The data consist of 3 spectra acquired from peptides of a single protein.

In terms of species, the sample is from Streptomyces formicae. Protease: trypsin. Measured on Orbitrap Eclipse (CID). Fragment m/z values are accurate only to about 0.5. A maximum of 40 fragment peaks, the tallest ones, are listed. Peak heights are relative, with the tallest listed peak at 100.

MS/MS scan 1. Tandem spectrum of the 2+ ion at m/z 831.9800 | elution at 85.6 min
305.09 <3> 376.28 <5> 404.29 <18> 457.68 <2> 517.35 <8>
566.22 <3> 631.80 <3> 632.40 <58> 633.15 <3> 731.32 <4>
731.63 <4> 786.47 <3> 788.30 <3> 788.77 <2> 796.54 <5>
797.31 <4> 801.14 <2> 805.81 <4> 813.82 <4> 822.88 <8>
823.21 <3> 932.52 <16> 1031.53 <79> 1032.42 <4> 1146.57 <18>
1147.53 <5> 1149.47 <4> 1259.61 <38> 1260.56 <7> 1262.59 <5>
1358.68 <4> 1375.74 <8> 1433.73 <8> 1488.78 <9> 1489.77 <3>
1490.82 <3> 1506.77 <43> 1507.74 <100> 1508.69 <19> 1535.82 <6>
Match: [TMTpro]-VLDVGC[Carbamidomethyl]GSGLLLR
Probability: 99%
Labelled peaks: a1 (376.28), b1 (404.29), b2 (517.35), b3 (632.40), b4 (731.32), prec-H2O²⁺ (822.88), y9 (932.52), y10 (1031.53), y10+i (1032.42), y11 (1146.57), y11+i (1147.53), b9 (1149.47), y12 (1259.61), y12+i (1260.56), b10 (1262.59), b11-NH3 (1358.68), b11 (1375.74), b12 (1488.78), b12+i (1489.77)

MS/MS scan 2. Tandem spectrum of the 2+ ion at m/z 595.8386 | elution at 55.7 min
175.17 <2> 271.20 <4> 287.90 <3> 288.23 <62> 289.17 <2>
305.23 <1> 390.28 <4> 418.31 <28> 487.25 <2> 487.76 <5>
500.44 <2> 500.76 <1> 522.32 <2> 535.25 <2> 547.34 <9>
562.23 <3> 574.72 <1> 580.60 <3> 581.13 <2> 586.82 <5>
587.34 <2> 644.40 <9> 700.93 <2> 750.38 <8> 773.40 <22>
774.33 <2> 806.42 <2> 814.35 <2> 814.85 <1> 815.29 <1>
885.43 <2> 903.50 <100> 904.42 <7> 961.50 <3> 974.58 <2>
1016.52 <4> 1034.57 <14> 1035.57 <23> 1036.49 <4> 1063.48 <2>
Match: [TMTpro]-LPEGSDLR
Probability: 98%
Labelled peaks: y1 (175.17), y2-NH3 (271.20), y2 (288.23), a1 (390.28), b1 (418.31), y5 (547.34), prec-H2O²⁺ (586.82), b3 (644.40), y7 (773.40), y7+i (774.33), b6-H2O (885.43), b6 (903.50), b6+i (904.42), b7 (1016.52)

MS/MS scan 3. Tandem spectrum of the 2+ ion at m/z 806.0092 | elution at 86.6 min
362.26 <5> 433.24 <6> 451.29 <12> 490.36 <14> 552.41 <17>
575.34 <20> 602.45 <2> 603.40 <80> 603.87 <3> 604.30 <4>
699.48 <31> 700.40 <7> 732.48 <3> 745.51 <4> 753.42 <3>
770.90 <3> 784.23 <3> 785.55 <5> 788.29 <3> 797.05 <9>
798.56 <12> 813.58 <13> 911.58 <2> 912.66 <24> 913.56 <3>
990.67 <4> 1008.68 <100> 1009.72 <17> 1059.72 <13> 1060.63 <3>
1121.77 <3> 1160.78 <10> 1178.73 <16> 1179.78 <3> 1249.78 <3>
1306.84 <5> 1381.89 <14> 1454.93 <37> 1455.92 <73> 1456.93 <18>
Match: [TMTpro]-GAGLPIVFTK[TMTpro]
Probability: 99%
Labelled peaks: b1 (362.26), y1 (451.29), b3 (490.36), y2 (552.41), a4 (575.34), b4 (603.40), y3 (699.48), a6 (785.55), prec-H2O²⁺ (797.05), y4 (798.56), b6 (813.58), y5 (911.58), b7 (912.66), b7+i (913.56), y6-H2O (990.67), y6 (1008.68), y6+i (1009.72), b8 (1059.72), b8+i (1060.63), y7 (1121.77), b9 (1160.78), y8 (1178.73), y8+i (1179.78), y9 (1249.78)

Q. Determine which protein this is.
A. Methyltransferase (KY5_6657, A0A291QJQ8).

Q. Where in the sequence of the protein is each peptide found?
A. VLDVGCGSGLLLR (45-57), LPEGSDLR (83-90), GAGLPIVFTK (184-193).

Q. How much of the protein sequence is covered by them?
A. In residues: 31 of 261, or 12%.